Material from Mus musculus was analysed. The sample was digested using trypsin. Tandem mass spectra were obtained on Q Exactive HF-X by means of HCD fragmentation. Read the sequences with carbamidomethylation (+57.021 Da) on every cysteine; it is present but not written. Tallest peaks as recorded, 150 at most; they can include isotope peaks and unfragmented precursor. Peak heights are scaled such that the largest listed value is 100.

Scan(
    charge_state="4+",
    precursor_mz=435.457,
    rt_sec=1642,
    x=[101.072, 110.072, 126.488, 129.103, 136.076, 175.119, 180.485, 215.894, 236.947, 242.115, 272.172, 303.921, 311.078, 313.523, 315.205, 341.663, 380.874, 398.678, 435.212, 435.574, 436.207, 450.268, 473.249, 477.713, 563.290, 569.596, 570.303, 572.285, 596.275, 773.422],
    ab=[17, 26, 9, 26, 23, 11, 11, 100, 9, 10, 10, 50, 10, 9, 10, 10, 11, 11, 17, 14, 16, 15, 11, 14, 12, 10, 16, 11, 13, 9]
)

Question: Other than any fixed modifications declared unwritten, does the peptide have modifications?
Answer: No modifications to list.

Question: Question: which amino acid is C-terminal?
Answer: It is arginine (R).

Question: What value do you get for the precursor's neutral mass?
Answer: Neutral mass: 1737.799 Da; formula: (m/z − 1.00728) × 4.

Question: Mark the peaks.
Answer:
175.119 → y1 +R
272.172 → y2 +P
473.249 → y4 +SN
570.303 → y5 +P
341.663 → b5 2+
398.678 → b6 2+ +N
477.713 → b8 2+ +TG
101.072 → immonium Q
110.072 → immonium H

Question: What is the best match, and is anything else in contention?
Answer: SRWDHNTGQSPSNPR
Probability: 99%

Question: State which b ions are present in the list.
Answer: b5, b6 and b8.

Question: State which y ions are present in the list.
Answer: y1, y2, y4 and y5.